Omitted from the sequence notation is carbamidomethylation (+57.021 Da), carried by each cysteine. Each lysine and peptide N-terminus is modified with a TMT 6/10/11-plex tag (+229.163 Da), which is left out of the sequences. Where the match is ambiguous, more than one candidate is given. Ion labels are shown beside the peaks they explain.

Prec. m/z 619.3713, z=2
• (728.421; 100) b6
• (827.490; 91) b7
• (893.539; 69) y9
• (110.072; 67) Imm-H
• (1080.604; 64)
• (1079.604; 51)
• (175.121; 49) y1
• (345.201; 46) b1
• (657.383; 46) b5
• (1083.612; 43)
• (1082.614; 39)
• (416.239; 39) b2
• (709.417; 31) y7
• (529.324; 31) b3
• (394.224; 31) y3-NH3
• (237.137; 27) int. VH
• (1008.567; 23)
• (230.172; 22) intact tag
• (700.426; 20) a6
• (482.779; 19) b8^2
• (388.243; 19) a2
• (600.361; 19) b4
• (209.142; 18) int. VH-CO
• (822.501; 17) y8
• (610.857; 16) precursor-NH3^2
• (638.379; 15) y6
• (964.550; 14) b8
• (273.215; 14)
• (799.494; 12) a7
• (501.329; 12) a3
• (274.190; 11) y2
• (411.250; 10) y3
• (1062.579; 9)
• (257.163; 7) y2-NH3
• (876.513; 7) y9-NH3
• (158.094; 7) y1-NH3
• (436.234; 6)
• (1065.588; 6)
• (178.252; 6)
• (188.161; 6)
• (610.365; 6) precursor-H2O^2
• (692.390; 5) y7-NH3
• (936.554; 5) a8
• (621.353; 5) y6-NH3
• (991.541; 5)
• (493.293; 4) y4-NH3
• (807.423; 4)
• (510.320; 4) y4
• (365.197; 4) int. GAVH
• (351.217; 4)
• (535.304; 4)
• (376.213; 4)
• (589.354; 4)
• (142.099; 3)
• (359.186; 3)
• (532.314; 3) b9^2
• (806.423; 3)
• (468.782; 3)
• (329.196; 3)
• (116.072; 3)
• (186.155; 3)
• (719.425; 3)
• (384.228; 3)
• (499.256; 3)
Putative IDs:
1) DAIAGAVHVR [0.99]
Molecular formula: C51[13C]4H93N16[15N]O15 | Monoisotopic mass: 1236.7142 Da | Error: +11.2 ppm | Share of listed intensity explained: 74% | From protein: Phenylalanine--tRNA ligase beta subunit (pheT, B8G0L9) | Position in protein: 278-287 | Species: Desulfitobacterium hafniense | Measured neutral mass: 1236.728 Da | Stretches of unproven order: none

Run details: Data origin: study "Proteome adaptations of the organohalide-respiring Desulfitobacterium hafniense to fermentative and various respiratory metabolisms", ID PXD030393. This one is from Desulfitobacterium hafniense DCB-2. Sample details: strain: DCB-2; material: cells; extract: OFF-Gel peptide fraction; fraction: 10. Digestion enzyme: trypsin. Spectra were recorded on Orbitrap Fusion Lumos using HCD fragmentation.